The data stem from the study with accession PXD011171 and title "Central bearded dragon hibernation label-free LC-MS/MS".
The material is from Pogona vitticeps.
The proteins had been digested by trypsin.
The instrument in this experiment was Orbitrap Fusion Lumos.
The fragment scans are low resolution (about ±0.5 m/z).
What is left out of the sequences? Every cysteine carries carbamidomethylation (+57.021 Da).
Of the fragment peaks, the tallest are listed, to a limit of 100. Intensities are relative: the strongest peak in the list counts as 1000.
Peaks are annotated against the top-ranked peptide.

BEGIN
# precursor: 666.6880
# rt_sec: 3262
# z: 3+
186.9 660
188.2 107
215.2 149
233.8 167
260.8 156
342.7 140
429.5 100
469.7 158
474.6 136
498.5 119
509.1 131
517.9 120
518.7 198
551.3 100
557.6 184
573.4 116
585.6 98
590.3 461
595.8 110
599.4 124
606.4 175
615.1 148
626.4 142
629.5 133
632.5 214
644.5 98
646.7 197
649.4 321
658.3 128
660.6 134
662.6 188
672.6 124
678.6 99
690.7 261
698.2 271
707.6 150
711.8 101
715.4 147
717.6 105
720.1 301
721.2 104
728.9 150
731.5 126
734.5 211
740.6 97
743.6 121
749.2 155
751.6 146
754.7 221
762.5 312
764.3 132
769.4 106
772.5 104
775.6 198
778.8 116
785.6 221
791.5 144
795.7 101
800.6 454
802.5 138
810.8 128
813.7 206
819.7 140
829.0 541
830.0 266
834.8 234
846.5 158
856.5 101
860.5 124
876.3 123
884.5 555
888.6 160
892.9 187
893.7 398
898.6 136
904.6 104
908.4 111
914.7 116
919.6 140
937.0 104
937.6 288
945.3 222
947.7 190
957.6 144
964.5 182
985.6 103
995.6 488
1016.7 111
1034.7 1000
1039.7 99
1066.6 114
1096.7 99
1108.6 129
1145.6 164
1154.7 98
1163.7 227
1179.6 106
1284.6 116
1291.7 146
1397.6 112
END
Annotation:
1034.7,y10+
829.0,y15++
800.6,y8+
720.1,y13++
937.6,y9+
1163.7,y11+
785.6,y14++
813.7,b15++
646.7,y12++
557.6,y5+
964.5,b8+
469.7,y9++
1291.7,y12+
672.6,y6+
743.6,y7+
517.9,y10++
429.5,b4+
Ranking:
* NVQSMFKEPHGADIALLK | 0.99
PTMs: none
Formula: C89H144N24O26S
Calculated mass: 1997.0404 Da
Share of listed intensity explained: 25%
Bonds covered: 12 of 17
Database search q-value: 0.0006
Species: Pogona vitticeps
Residues whose order the peaks leave open: N1-Q3, I14-A15, L16-K18